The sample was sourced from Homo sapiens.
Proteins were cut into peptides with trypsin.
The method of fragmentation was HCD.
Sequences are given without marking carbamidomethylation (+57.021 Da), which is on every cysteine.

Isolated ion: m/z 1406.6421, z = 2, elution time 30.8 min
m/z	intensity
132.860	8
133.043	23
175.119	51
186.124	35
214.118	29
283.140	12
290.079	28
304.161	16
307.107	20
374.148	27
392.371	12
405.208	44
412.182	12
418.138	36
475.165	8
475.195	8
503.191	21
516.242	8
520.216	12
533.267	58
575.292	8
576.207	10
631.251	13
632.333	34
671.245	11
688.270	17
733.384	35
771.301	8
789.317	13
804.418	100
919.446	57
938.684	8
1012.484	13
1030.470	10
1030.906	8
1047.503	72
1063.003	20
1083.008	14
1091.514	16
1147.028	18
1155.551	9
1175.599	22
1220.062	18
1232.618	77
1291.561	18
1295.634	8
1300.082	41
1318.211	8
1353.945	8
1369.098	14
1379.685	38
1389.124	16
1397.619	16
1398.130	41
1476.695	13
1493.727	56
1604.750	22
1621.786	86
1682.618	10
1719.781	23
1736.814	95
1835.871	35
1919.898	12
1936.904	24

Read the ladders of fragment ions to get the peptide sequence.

With m/z 1406.6421 and charge 2+, the precursor has a neutral mass of 2811.270 Da.

y ladder, read from the C-terminal end, beginning with water plus a proton (19.018):
y1 175.119: +156.101 = R
y2 304.161: +129.042 = E
y3 405.208: +101.047 = T
y4 533.267: +128.059 = Q
y5 632.333: +99.066 = V
y6 733.384: +101.051 = T
y7 804.418: +71.034 = A
y8 919.446: +115.028 = D
y9 1047.503: +128.057 = Q
y10 1175.599: +128.096 = K
y11 1232.618: +57.019 = G
y12 1379.685: +147.067 = F
y13 1493.727: +114.042 = N
y14 1621.786: +128.059 = Q
y15 1736.814: +115.028 = D
y16 1835.871: +99.057 = V
Remaining mass between the last y ion and MH+: 976.41 = an unread stretch

b series read N-terminus first; origin at a proton (1.007):
b2 214.118: +213.111 = a gap that fits G + R, or N + V (order open)
b3 374.148: +160.030 = C(+57.02)
b4 503.191: +129.043 = E
b5 631.251: +128.060 = Q
b6 688.270: +57.019 = G
b7 789.317: +101.047 = T

Given the precursor mass, the b ion at 789.317 and the y ion at 1835.871 break bonds that are 188.10 apart: a gap that fits S + T (order open)

Result: [213.111]CEQGT[188.10]VDQNFGKQDATVQTER, incomplete where a mass is shown.

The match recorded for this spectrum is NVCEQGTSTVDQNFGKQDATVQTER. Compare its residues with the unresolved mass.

NV weighs 213.111, for the gap of 213.111.
ST weighs 188.080, for the gap of 188.10.
Calculated mass 2811.273 Da; observed 2811.270 Da.

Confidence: high
Annotation: imm C(cam) (133.043), y1 (175.119), a2 (186.124), b2 (214.118), internal CE (290.079), y2 (304.161), b3 (374.148), y3 (405.208), internal CEQ (418.138), a4 (475.195), b4 (503.191), y4-NH3 (516.242), y4 (533.267), b5 (631.251), y5 (632.333), b6-NH3 (671.245), b6 (688.270), y6 (733.384), b7-H2O (771.301), b7 (789.317), y7 (804.418), y8 (919.446), y18 2+ (1012.484), y9-NH3 (1030.470), y9 (1047.503), y19 2+ (1063.003), y20-NH3 2+ (1083.008), y20 2+ (1091.514), y21-NH3 2+ (1147.028), y21 2+ (1155.551), y10 (1175.599), y22 2+ (1220.062), y11 (1232.618), y23-NH3 2+ (1291.561), y23 2+ (1300.082), y12 (1379.685), precursor-NH3 2+ (1398.130), y13-NH3 (1476.695), y13 (1493.727), y14-NH3 (1604.750), y14 (1621.786), y15-NH3 (1719.781), y15 (1736.814), y16 (1835.871), y17-NH3 (1919.898)